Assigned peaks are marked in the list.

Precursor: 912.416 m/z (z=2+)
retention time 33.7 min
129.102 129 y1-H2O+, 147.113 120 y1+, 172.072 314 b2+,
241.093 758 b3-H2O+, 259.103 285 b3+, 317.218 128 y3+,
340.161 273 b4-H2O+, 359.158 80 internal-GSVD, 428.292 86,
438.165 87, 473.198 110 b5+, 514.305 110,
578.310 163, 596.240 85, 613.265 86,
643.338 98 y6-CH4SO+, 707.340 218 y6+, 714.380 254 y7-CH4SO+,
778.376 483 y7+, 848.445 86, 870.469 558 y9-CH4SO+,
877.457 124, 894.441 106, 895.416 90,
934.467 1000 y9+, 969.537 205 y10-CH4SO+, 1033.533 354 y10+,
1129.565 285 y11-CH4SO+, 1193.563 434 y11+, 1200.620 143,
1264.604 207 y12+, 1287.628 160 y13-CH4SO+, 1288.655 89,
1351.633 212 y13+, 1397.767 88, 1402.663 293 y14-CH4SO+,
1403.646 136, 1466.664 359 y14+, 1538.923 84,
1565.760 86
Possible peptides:
1) NGSVDSAC[Carbamidomethyl]VGVAENM[Oxidation]GIK | 0.99
Modified residues: carbamidomethylation on C8 and oxidation on M15 | Formula: C72H122N22O29S2 | Theoretical neutral mass: 1822.8189 Da | Bonds covered: 12 of 17 | Precursor neutral mass: 1822.817 Da

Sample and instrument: Experimental condition: organism: Metallosphaera javensis and Candidatus Micrarchaeota ARM-1; material: whole cells; treatment: co-culture with symbiont ARM-1. The proteins underwent trypsin digestion. Acquired on Orbitrap Exploris 480 with HCD.